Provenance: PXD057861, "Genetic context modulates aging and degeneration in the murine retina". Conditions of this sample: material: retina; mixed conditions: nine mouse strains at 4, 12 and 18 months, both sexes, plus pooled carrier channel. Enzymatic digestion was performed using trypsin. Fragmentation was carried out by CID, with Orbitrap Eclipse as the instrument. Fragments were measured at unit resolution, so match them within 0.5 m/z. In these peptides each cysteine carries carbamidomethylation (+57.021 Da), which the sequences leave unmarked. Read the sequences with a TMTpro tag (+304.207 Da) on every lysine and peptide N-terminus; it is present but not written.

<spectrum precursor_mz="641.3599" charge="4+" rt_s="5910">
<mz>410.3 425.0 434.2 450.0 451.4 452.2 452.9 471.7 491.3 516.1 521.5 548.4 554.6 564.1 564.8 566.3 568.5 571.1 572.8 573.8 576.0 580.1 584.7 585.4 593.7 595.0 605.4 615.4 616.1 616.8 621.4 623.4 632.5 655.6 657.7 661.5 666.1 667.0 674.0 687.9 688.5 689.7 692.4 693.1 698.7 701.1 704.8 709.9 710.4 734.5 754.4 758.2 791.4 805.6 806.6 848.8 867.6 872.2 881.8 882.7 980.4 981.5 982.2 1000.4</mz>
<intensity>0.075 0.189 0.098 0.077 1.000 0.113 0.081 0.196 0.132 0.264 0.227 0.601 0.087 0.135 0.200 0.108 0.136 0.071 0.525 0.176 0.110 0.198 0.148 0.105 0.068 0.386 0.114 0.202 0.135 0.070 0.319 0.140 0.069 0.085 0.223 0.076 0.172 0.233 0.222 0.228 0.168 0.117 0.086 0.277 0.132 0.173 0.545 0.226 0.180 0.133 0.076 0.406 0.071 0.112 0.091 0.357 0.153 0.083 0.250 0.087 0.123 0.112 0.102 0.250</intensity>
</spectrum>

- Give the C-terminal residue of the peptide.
  Lysine (K)

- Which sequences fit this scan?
  STCTINYSTSLPLAQGIK, probability 99%

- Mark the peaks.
  y1 (451.4) | y1 isotope (452.2) | b7^2 or y8^2 (572.8) | y3 (621.4) | y11^2 (709.9) | b4 (754.4) | b11-H2O^2 (758.2) | y12^2 (791.4) | y13^2 (848.8) | b13^2 (872.2) | b16^2 (1000.4)

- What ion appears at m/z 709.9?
  Peak at m/z 709.9, assigned y11^2: the last 11 residues (STSLPLAQGIK), charge 2+.

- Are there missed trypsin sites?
  Zero missed sites.